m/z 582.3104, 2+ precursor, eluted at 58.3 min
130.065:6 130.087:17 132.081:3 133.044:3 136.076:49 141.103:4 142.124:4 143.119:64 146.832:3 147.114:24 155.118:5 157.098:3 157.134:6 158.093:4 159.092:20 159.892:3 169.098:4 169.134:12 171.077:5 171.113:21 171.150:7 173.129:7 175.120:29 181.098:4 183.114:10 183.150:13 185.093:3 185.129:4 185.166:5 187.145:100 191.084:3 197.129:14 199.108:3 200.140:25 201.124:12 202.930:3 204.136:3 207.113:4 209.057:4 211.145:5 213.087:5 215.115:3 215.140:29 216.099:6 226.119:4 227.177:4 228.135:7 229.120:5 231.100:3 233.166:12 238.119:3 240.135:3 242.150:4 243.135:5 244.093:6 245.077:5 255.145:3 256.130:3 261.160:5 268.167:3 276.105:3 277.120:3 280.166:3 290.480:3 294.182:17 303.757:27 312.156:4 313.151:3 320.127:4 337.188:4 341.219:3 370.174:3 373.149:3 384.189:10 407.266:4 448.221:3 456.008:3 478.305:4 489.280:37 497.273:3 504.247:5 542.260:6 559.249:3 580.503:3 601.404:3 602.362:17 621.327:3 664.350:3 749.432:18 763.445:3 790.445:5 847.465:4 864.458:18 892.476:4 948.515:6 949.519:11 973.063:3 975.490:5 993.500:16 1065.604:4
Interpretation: AVEDFLGSLGR (firm, 99%)
Chemical formula: C51H82N14O17
Theoretical neutral mass: 1162.5982 Da
Precursor error: +6.9 ppm
Intensity explained: 25%
Cleavages seen: 6 of 10
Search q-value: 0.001
Residues the ladder does not order: A1-V2, G7-G10
Marked peaks:
- 175.12: y1
- 489.28: y5
- 602.36: y6
- 749.43: y7
- 864.46: y8
- 993.50: y9
- 171.11: b2
- 158.09: y1-NH3
- 215.12: y2-NH3
- 975.49: y9-H2O
- 143.12: a2

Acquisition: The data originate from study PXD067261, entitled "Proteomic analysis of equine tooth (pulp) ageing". Taxonomy: Equus caballus. Conditions of this sample: material: dental pulp of cheek tooth; extract: guanidine hydrochloride extract. Proteins were proteolysed with trypsin. Recorded on Q Exactive HF.